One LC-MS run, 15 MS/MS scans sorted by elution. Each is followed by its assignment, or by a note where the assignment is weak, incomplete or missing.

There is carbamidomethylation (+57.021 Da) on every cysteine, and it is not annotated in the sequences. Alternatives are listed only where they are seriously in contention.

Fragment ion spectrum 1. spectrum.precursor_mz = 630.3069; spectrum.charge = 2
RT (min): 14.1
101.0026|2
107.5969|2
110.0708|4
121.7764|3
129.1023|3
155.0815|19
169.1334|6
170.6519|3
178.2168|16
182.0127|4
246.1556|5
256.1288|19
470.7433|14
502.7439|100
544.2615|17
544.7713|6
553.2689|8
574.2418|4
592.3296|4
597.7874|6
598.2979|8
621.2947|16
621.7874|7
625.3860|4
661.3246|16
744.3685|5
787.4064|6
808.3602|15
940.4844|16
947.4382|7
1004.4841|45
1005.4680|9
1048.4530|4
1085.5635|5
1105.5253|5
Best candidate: GPTPVM[Oxidation]GTQEAR
Conf.: highly likely, 90%
Peak annotations: 155.08: b2, 246.16: y2, 256.13: b3, 470.74: y9-CH4SO++, 502.74: y9++, 544.26: y10-H2O++, 544.77: y10-H2O++ isotope, 553.27: y10++, 598.30: parent-CH4SO++, 621.29: parent-H2O++, 621.79: parent-NH3++, 661.32: y6, 744.37: y7-CH4SO, 808.36: y7, 940.48: y9-CH4SO, 1004.48: y9, 1105.53: y10

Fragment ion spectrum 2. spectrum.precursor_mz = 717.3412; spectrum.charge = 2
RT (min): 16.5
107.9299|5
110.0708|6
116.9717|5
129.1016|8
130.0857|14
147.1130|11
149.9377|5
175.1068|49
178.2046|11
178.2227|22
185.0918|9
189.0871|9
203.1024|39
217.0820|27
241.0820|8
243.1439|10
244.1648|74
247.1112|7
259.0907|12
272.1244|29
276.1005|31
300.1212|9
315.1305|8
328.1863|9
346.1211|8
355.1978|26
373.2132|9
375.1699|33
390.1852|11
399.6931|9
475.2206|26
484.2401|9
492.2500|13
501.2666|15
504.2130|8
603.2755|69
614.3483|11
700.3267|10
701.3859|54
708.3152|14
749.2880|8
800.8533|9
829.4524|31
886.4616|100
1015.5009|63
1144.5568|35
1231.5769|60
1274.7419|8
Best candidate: TTSEEGQSIQEPK
Conf.: almost certain, 99%
Peak annotations: 129.10: y1-H2O, 130.09: y1-NH3, 147.11: y1, 175.11: a2, 185.09: b2-H2O, 189.09: internal TS, 203.10: b2, 217.08: internal SE, 241.08: internal EE-H2O, 244.16: y2, 259.09: internal EE, 272.12: b3-H2O, 315.13: internal EGQ, 346.12: internal SEE, 355.20: y3-H2O, 373.21: y3, 484.24: y4-NH3, 501.27: y4, 614.35: y5, 701.39: y6, 829.45: y7, 886.46: y8, 1015.50: y9, 1144.56: y10, 1231.58: y11

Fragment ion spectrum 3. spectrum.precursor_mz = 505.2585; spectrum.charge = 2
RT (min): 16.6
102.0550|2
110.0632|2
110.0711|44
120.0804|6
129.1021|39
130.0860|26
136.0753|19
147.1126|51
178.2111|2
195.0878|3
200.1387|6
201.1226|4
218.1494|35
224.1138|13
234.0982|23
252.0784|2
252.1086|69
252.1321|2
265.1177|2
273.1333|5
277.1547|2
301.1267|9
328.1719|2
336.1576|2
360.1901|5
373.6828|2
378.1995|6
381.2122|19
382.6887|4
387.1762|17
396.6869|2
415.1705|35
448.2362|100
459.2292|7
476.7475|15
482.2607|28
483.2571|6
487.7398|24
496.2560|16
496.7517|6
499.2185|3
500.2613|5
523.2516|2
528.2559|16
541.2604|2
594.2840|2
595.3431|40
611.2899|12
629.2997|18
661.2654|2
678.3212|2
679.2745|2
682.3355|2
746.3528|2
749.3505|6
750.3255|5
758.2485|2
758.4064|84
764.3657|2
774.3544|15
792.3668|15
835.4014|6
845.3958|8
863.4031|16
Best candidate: GGHYITYAK
Conf.: almost certain, 99%
Peak annotations: 110.07: imm(H), 129.10: y1-H2O, 130.09: y1-NH3, 136.08: imm(Y), 147.11: y1, 195.09: internal GH, 200.14: y2-H2O, 201.12: y2-NH3, 218.15: y2, 224.11: a3, 234.10: b3-H2O, 252.11: b3, 265.12: internal TY, 273.13: internal HY-CO, 277.15: internal YI, 301.13: internal HY, 336.16: internal TYA, 360.19: internal YIT-H2O, 378.20: internal YIT, 381.21: y3, 387.18: a4, 396.69: b7++, 415.17: b4, 448.24: y7++, 476.75: y8++, 482.26: y4, 483.26: y4 isotope, 496.26: parent-H2O++, 496.75: parent-H2O++ isotope, 500.26: a5, 528.26: b5, 541.26: internal YITY, 595.34: y5, 611.29: b6-H2O, 629.30: b6, 758.41: y6, 764.37: a7, 774.35: b7-H2O, 792.37: b7, 835.40: a8, 845.40: b8-H2O, 863.40: b8

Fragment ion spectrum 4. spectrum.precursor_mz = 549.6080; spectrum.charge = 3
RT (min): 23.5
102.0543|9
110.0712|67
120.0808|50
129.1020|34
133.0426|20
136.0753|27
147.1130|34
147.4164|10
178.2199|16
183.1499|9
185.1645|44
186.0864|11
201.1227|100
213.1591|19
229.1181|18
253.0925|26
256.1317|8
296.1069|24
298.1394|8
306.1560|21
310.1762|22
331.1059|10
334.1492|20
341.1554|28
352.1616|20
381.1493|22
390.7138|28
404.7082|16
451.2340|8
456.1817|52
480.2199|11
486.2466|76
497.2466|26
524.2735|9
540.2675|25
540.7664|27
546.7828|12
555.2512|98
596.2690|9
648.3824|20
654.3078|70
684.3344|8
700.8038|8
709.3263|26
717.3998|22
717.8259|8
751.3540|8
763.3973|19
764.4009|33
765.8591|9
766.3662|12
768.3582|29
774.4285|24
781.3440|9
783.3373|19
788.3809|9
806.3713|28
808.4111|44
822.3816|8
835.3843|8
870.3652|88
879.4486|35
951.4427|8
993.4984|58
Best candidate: VLIHAGGCANVVDHQG
Conf.: almost certain, 99%
Peak annotations: 110.07: imm(H), 133.04: imm(C(cam)), 185.16: a2, 186.09: y2-H2O, 213.16: b2, 253.09: internal DH, 341.16: y3, 352.16: internal VDH, 381.15: internal DHQ, 404.71: b8++, 451.23: internal VVDH, 456.18: y4, 480.22: internal VDHQ, 497.25: b10++, 546.78: b11++, 555.25: y5, 648.38: b7, 717.83: y14++, 765.86: y15-NH3++, 766.37: y15-NH3++ isotope, 768.36: y7, 808.41: b8, 879.45: b9, 993.50: b10

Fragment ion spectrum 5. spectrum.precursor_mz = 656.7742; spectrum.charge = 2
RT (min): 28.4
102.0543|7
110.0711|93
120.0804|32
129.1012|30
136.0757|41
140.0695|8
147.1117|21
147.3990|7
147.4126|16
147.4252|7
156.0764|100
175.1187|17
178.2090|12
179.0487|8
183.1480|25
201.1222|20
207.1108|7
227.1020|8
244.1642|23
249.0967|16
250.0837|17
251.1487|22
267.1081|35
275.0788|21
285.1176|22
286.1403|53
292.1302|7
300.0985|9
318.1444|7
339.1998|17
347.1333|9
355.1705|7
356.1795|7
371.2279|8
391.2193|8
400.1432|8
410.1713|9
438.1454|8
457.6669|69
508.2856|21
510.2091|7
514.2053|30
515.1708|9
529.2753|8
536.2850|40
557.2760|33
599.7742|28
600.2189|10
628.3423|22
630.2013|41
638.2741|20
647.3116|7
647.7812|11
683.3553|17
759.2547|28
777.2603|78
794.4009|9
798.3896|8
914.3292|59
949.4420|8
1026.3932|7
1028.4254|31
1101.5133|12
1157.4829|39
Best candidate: LGDIHFDDDEH
Conf.: almost certain, 99%
Peak annotations: 102.05: imm(E), 110.07: imm(H), 120.08: imm(F), 156.08: y1, 251.15: internal IH, 267.11: y2-H2O, 285.12: y2, 286.14: b3, 400.14: y3, 457.67: y7++, 508.29: a5, 514.21: y8++, 515.17: y4, 536.29: b5, 600.22: y10++, 630.20: y5, 647.78: parent-H2O++, 683.36: b6, 759.25: y6-H2O, 777.26: y6, 798.39: b7, 914.33: y7, 1028.43: b9, 1157.48: b10

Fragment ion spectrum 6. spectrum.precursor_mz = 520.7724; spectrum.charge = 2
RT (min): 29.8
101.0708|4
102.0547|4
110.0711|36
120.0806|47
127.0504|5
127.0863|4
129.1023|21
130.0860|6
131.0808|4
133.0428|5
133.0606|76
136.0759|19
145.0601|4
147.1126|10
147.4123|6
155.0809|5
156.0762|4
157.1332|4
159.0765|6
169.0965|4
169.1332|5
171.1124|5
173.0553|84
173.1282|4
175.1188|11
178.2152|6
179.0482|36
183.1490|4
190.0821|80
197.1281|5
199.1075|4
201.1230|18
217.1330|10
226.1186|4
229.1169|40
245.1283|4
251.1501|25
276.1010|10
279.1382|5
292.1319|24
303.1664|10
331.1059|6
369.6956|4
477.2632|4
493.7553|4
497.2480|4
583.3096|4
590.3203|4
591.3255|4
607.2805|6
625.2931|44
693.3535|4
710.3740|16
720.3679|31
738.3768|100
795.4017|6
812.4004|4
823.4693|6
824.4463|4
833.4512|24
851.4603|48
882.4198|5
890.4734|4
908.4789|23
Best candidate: LHTASDLLGN
Conf.: almost certain, 99%
Peak annotations: 110.07: imm(H), 131.08: internal AS-CO, 133.06: y1, 159.08: internal AS, 171.11: internal LG, 173.06: y2-NH3, 190.08: y2, 201.12: internal DL-CO, 229.12: internal DL, 251.15: b2, 303.17: y3, 369.70: b7++, 607.28: b6-H2O, 625.29: b6, 710.37: a7, 720.37: b7-H2O, 738.38: b7, 823.47: a8, 833.45: b8-H2O, 851.46: b8, 890.47: b9-H2O, 908.48: b9

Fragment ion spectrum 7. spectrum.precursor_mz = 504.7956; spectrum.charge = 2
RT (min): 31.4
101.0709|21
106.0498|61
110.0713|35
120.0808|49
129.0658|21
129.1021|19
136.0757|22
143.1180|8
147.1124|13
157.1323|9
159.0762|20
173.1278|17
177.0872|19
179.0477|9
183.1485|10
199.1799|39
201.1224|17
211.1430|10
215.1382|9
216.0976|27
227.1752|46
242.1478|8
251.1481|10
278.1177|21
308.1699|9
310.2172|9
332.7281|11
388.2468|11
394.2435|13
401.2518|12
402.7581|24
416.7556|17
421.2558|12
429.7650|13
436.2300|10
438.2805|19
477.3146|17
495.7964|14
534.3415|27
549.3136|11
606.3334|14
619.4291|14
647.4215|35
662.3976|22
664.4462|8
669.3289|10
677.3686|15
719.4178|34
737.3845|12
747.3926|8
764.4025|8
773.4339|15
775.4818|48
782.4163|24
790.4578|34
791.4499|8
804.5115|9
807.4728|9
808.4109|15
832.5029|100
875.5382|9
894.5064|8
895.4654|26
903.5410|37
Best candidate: ILIHGLQGAS
Conf.: almost certain, 99%
Peak annotations: 101.07: imm(Q), 106.05: y1, 110.07: imm(H), 129.07: internal GA, 159.08: y2-H2O, 177.09: y2, 199.18: a2, 216.10: y3-H2O, 227.18: b2, 242.15: internal LQ, 251.15: internal IH, 308.17: internal IHG, 388.25: b7++, 416.76: b8++, 421.26: internal LIHG, 436.23: internal HGLQ, 477.31: b4, 534.34: b5, 619.43: a6, 647.42: b6, 669.33: y7, 764.40: y8-H2O, 775.48: b7, 782.42: y8, 804.51: a8, 832.50: b8, 875.54: a9, 903.54: b9

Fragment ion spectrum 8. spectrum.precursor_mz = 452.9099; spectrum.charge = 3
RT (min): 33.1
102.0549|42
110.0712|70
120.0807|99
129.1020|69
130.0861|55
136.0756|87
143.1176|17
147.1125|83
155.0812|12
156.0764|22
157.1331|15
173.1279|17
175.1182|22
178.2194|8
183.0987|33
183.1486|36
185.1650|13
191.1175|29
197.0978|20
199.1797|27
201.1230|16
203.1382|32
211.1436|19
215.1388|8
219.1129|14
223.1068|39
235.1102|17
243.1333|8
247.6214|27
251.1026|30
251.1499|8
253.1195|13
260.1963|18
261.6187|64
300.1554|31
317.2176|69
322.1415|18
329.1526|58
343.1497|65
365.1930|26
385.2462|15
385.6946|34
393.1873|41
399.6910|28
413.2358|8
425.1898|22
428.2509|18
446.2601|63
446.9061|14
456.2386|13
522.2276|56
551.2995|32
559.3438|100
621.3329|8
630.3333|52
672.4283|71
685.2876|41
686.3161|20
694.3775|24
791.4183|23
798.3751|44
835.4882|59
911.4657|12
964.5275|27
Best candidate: FIAGLGLYGSSSGK
Conf.: about even, 40%
Runners-up: SPASTAALRTTPSP (less likely, 15%)
Peak annotations for the leading candidate: 120.08: imm(F), 129.10: y1-H2O, 130.09: y1-NH3, 136.08: imm(Y), 147.11: y1, 253.12: y6-NH3++, 343.15: y7++, 399.69: y8++, 446.91: parent-H2O+++, 559.34: b6, 672.43: b7, 798.38: y8, 835.49: b8

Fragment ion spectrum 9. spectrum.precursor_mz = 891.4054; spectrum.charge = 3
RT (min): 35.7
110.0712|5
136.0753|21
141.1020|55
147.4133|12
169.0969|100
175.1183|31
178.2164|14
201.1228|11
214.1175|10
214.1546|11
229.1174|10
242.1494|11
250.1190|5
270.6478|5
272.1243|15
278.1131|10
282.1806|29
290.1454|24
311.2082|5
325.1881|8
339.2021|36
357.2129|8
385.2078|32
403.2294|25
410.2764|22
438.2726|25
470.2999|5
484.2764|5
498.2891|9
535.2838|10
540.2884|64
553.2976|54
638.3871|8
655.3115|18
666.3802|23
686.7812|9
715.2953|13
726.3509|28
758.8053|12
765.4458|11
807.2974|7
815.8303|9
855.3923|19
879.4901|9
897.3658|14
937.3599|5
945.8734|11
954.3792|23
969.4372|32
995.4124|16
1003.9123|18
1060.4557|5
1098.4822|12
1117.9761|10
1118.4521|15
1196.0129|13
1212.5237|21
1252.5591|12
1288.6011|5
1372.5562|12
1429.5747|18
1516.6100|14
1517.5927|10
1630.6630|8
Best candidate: PALGVDIVNYNSGCNENEADHLDR
Conf.: almost certain, 99%
Peak annotations: 110.07: imm(H), 136.08: imm(Y), 141.10: a2, 169.10: b2, 175.12: y1, 201.12: internal DI-CO, 214.12: internal VN, 229.12: internal DI, 242.15: internal ALG, 250.12: internal NY-CO, 270.65: y4++, 272.12: internal GVD, 278.11: internal NY, 282.18: b3, 290.15: y2, 311.21: a4, 339.20: b4, 385.21: internal LGVD, 403.23: y3, 410.28: a5, 438.27: b5, 535.28: b6-H2O, 540.29: y4, 553.30: b6, 638.39: a7, 655.31: y5, 666.38: b7, 686.78: y11++, 715.30: y12++, 726.35: y6, 758.81: y13++, 765.45: b8, 815.83: y14++, 855.39: y7, 879.49: b9, 897.37: y15++, 945.87: y16-NH3++, 954.38: y16++, 969.44: y8, 995.41: y17-NH3++, 1003.91: y17++, 1060.46: y18++, 1098.48: y9, 1117.98: y19++, 1196.01: y21++, 1212.52: y10, 1252.56: y22++, 1372.56: y11, 1429.57: y12, 1516.61: y13, 1517.59: y13 isotope, 1630.66: y14

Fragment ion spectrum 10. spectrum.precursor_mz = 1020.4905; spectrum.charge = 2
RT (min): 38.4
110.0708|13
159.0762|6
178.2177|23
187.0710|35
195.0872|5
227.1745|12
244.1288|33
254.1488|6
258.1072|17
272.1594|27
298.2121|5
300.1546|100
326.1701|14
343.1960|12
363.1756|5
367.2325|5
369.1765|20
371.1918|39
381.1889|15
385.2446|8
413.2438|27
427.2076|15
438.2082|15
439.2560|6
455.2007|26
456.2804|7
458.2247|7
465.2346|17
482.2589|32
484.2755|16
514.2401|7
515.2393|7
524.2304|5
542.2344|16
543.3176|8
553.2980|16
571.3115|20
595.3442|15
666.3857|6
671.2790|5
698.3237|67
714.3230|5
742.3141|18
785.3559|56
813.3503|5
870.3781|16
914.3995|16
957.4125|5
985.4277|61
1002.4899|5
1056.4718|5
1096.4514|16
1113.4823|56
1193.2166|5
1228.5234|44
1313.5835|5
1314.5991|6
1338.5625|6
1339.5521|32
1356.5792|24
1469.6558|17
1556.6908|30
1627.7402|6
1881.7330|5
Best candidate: GEILASLQDGAAESPYGHPAG
Conf.: almost certain, 99%
Peak annotations: 110.07: imm(H), 159.08: a2, 187.07: b2, 195.09: internal GH, 227.17: internal IL, 244.13: y3, 272.16: a3, 298.21: internal ILA, 300.15: b3, 363.18: y4-H2O, 381.19: y4, 385.24: internal ILAS, 438.21: y5, 455.20: internal PYGH, 456.28: a5, 484.28: b5, 543.32: a6, 553.30: b6-H2O, 571.31: b6, 666.39: b7-H2O, 698.32: y7, 785.36: y8, 914.40: y9, 985.43: y10, 1056.47: y11, 1228.52: y13, 1338.56: y14-H2O, 1339.55: y14-NH3, 1356.58: y14, 1469.66: y15, 1556.69: y16, 1627.74: y17

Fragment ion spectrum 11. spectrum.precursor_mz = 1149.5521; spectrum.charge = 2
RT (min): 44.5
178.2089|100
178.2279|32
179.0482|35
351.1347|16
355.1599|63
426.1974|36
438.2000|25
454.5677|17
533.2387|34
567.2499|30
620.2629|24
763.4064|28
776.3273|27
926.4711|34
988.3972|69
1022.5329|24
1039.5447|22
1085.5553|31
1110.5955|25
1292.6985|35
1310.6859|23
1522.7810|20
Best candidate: QAEIAHLYIASLPDPQEATAC
Conf.: highly likely, 90%
Peak annotations: 179.05: y1, 351.13: y3, 355.16: internal PQE, 426.20: internal PQEA, 438.20: internal PDPQ, 763.41: b7, 776.33: y7, 926.47: b8, 988.40: y9, 1022.53: b9-NH3, 1039.54: b9, 1085.56: y20++, 1110.60: b10, 1292.70: b12-H2O, 1310.69: b12, 1522.78: b14

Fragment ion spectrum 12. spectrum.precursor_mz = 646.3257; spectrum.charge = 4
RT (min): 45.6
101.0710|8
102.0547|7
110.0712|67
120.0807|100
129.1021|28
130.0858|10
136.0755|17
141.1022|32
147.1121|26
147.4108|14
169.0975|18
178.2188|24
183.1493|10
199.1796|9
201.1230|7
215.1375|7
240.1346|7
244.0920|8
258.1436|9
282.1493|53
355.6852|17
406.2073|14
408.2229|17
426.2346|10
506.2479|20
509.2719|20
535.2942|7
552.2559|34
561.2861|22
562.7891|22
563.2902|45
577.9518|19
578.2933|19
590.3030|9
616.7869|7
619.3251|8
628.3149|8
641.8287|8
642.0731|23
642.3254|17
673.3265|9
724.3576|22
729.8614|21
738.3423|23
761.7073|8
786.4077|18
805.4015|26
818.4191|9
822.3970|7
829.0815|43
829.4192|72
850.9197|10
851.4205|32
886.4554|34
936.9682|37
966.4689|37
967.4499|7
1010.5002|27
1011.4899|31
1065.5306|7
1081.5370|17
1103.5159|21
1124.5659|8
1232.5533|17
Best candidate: PAGSLHFTAEILLEHDINDSFQK
Conf.: almost certain, 99%
Peak annotations: 101.07: imm(Q), 102.05: imm(E), 110.07: imm(H), 120.08: imm(F), 129.10: y1-H2O, 130.09: y1-NH3, 141.10: a2, 147.11: y1, 169.10: b2, 201.12: internal SL, 258.14: y2-NH3, 282.15: b6++, 355.69: b7++, 406.21: b8++, 408.22: b5-H2O, 426.23: b5, 506.25: b10++, 509.27: y4, 535.29: a6, 552.26: y9++, 562.79: b11++, 563.29: b6, 577.95: b16+++, 578.29: b16+++ isotope, 616.79: y10++, 619.33: b12++, 641.83: parent-H2O++++, 642.07: parent-NH3++++, 642.33: parent-NH3++++ isotope, 673.33: y11++, 729.86: y12++, 738.34: y6, 786.41: y13++, 805.40: y21+++, 829.08: y22+++, 829.42: y22+++ isotope, 850.92: y14++, 851.42: y7, 886.46: y15++, 936.97: y16++, 966.47: y8, 1010.50: y17++, 1011.49: b10, 1103.52: y9, 1124.57: b11, 1232.55: y10

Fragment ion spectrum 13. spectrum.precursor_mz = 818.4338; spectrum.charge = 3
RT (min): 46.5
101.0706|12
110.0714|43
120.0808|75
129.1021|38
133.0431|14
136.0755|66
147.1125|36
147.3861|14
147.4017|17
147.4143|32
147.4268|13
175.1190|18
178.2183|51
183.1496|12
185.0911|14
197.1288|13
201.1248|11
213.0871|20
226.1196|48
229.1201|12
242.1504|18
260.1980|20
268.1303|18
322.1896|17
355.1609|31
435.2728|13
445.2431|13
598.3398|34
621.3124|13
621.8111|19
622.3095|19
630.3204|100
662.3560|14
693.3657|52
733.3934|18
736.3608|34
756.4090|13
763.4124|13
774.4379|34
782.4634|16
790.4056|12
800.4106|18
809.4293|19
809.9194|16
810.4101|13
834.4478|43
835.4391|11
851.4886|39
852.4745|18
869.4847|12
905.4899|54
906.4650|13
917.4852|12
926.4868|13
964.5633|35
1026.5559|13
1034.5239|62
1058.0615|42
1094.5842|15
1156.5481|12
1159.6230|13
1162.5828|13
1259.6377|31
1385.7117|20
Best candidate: IAHLYIASLPDPQEATACLELK
Conf.: highly likely, 90%
Peak annotations: 101.07: imm(Q), 110.07: imm(H), 129.10: y1-H2O, 133.04: imm(C(cam)), 136.08: imm(Y), 147.11: y1, 185.09: internal PD-CO, 201.12: internal SL, 213.09: internal PD, 226.12: internal PQ, 260.20: y2, 322.19: b3, 355.16: internal PQE, 435.27: b4, 598.34: b5, 621.31: y11-H2O++, 621.81: y11-NH3++, 622.31: y11-NH3++ isotope, 630.32: y11++, 662.36: y5, 733.39: y6, 736.36: y13++, 782.46: b7, 834.45: y7, 835.44: y7 isotope, 851.49: b8-H2O, 869.48: b8, 905.49: y8, 964.56: b9-H2O, 1034.52: y9, 1162.58: y10, 1259.64: y11

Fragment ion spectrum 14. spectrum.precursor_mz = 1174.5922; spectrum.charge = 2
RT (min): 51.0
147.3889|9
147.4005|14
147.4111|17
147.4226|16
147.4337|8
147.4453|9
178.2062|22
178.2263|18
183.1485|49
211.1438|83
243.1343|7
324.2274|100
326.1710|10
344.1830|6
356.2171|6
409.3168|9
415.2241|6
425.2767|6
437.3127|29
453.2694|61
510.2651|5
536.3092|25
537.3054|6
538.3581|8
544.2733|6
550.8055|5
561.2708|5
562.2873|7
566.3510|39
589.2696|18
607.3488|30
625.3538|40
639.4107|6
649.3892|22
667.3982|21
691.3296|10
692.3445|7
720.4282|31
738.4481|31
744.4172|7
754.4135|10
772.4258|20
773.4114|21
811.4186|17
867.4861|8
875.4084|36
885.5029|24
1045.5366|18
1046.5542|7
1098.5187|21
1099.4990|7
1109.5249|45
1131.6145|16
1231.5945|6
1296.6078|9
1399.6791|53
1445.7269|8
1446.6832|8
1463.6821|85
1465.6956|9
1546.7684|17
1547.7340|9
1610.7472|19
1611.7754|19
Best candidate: LPILETAFPAGEPHPSPLDSIM[Oxidation]
Conf.: highly likely, 90%
Peak annotations: 183.15: a2, 211.14: b2, 243.13: internal LE, 324.23: b3, 326.17: internal PLD, 344.18: internal LET, 356.22: internal ILE, 409.32: a4, 415.22: internal LETA, 437.31: b4, 453.27: internal PILE, 538.36: a5, 566.35: b5, 589.27: internal PAGEPH, 625.35: internal PILETA, 639.41: a6, 649.39: b6-H2O, 667.40: b6, 691.33: y6, 692.34: y6 isotope, 720.43: b7-H2O, 738.45: b7, 811.42: y8-CH4SO, 867.49: b8-H2O, 875.41: y8, 885.50: b8, 1045.54: y10-CH4SO, 1046.55: y10-CH4SO isotope, 1109.52: y10, 1231.59: y12-CH4SO, 1399.68: y14-CH4SO, 1463.68: y14, 1546.77: y15-CH4SO, 1610.75: y15, 1611.78: y15 isotope

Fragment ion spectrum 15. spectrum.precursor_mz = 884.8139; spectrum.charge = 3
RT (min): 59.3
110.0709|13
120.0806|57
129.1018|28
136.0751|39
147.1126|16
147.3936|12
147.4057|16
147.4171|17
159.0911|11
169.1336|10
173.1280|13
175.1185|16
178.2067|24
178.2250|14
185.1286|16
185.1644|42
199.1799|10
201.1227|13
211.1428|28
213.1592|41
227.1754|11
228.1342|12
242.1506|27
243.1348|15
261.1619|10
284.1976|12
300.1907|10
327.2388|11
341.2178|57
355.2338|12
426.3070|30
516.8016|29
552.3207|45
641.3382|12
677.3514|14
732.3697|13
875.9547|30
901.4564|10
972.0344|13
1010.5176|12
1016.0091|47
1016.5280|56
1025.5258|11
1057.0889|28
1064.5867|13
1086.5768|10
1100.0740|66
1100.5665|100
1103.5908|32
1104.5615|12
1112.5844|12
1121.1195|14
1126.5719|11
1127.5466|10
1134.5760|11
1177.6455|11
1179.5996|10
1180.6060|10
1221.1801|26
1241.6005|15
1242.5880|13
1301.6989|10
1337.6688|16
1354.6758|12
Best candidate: LAGIPAPVYFGVLIDTSCLKWGFK
Conf.: highly likely, 90%
Peak annotations: 120.08: imm(F), 129.10: y1-H2O, 136.08: imm(Y), 147.11: y1, 159.09: imm(W), 185.13: b2, 242.15: b3, 327.24: a4, 355.23: b4, 1025.53: y8, 1126.57: y9, 1241.60: y10, 1242.59: y10 isotope, 1337.67: y11-NH3, 1354.68: y11

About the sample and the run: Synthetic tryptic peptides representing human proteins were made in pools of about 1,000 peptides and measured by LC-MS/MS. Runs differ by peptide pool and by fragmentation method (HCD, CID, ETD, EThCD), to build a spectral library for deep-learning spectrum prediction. Conditions of this sample: run type: standard; material: synthetic tryptic peptide pool. The instrument was Orbitrap Fusion ETD, and the fragmentation method was HCD. These are synthetic peptides, not a digest.